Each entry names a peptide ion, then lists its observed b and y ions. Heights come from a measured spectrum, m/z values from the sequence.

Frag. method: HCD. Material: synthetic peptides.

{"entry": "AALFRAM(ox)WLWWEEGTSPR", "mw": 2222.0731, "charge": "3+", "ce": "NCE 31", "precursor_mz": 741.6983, "mz_values": [143.081, 175.119, 256.166, 272.172, 359.204, 389.207, 460.251, 481.222, 482.247, 517.273, 538.789, 559.335, 574.262, 630.372, 631.829, 646.315, 724.868, 775.358, 777.408, 789.390, 910.930, 961.437, 963.487, 984.465, 1041.007, 1076.571, 1147.517, 1260.601, 1262.650, 1448.730, 1577.772], "intensity_values": [638, 657, 504, 2132, 1950, 260, 1074, 531, 1581, 6640, 712, 511, 288, 272, 2153, 7616, 605, 9999, 2763, 973, 181, 9418, 4267, 494, 537, 5932, 5527, 253, 4191, 475, 151], "ann": ["b2", "y1", "b3", "y2", "y3", "b7++", "y4", "y8++", "b8++", "y5", "b9++", "b5", "y9++", "b6", "b10++", "y6", "b11++", "y7", "b7", "b12++", "y14++", "y8", "b8", "y15++", "y16++", "b9", "y9", "y10", "b10", "b11", "b12"]}

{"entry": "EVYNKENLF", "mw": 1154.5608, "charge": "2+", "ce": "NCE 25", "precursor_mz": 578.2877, "mz_values": [166.086, 229.118, 279.170, 392.182, 393.213, 439.206, 464.232, 495.748, 506.225, 513.766, 522.256, 634.320, 650.351, 763.362, 764.394, 877.405, 927.457, 990.489, 1026.526], "intensity_values": [8627, 3747, 2232, 295, 243, 420, 2389, 897, 195, 158, 266, 213, 1548, 1012, 3608, 3374, 9999, 2141, 205], "ann": ["y1", "b2", "y2", "b3", "y3", "b7++", "y7++", "b8++", "b4", "y8++", "y4", "b5", "y5", "b6", "y6", "b7", "y7", "b8", "y8"]}

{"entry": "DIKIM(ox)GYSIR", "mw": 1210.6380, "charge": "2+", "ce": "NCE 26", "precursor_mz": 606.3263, "mz_values": [175.119, 229.118, 288.203, 357.213, 375.235, 428.223, 470.297, 492.271, 538.298, 548.813, 595.320, 617.333, 674.354, 742.355, 837.417, 855.439, 924.450, 983.534, 1037.534], "intensity_values": [553, 377, 126, 724, 493, 144, 1968, 9999, 230, 7939, 2152, 609, 65, 3708, 139, 4331, 101, 950, 98], "ann": ["y1", "b2", "y2", "b3", "y3", "y7++", "b4", "y8++", "y4", "y9++", "y5", "b5", "b6", "y6", "b7", "y7", "b8", "y8", "b9"]}

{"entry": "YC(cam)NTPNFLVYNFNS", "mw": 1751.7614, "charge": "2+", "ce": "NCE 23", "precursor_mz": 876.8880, "mz_values": [220.093, 324.101, 367.161, 438.144, 481.204, 539.192, 644.267, 743.336, 750.288, 856.420, 897.356, 1003.488, 1010.440, 1109.508, 1214.584, 1272.572, 1386.615, 1533.683], "intensity_values": [3701, 2744, 3459, 691, 2346, 5190, 8827, 3733, 792, 2398, 3344, 1052, 4563, 9999, 3733, 3237, 2707, 1955], "ann": ["y2", "b2", "y3", "b3", "y4", "b4", "y5", "y6", "b6", "y7", "b7", "y8", "b8", "b9", "y10", "b10", "b11", "b12"]}

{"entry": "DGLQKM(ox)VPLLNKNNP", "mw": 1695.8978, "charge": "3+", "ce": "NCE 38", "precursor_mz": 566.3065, "mz_values": [116.071, 173.056, 230.114, 286.140, 344.156, 345.168, 394.702, 414.198, 443.229, 455.261, 472.251, 542.293, 586.294, 689.329, 699.378, 788.397, 812.462, 909.515, 998.534, 1111.618], "intensity_values": [9315, 1410, 635, 4958, 876, 3098, 935, 4589, 895, 760, 2370, 3825, 3669, 9999, 3293, 8930, 1097, 1477, 1127, 436], "ann": ["y1", "b2", "y2", "b3", "y3", "b6++", "b7++", "b4", "b8++", "y8++", "y4", "b5", "y5", "b6", "y6", "b7", "y7", "y8", "b9", "b10"]}

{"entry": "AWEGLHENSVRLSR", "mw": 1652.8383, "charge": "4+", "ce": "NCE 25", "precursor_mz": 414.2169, "mz_values": [175.119, 258.124, 262.151, 266.172, 315.706, 347.669, 359.222, 366.532, 375.235, 387.166, 404.227, 416.243, 423.234, 444.188, 466.248, 469.212, 480.765, 528.274, 549.294, 605.836, 634.347, 698.868, 717.437, 831.480], "intensity_values": [122, 1786, 39, 22, 55, 20, 111, 2444, 92, 50, 544, 833, 3725, 15, 9999, 13, 2373, 4494, 2500, 318, 2054, 767, 9, 15], "ann": ["y1", "b2", "y2", "y4++", "y5++", "b6++", "y6++", "y9+++", "y3", "b3", "y10+++", "y7++", "y11+++", "b4", "y12+++", "b8++", "y8++", "y13+++", "y9++", "y10++", "y11++", "y12++", "y6", "y7"]}

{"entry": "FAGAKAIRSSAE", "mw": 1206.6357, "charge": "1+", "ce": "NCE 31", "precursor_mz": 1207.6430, "mz_values": [276.134, 347.171, 475.266, 546.303, 659.388, 733.384, 815.489, 861.479, 989.537, 989.553, 1060.575, 1060.590], "intensity_values": [1869, 3315, 2464, 9154, 6918, 2898, 9999, 3034, 5253, 5253, 7275, 7275], "ann": ["b3", "b4", "b5", "b6", "b7", "y7", "b8", "y8", "y10", "b10", "y11", "b11"]}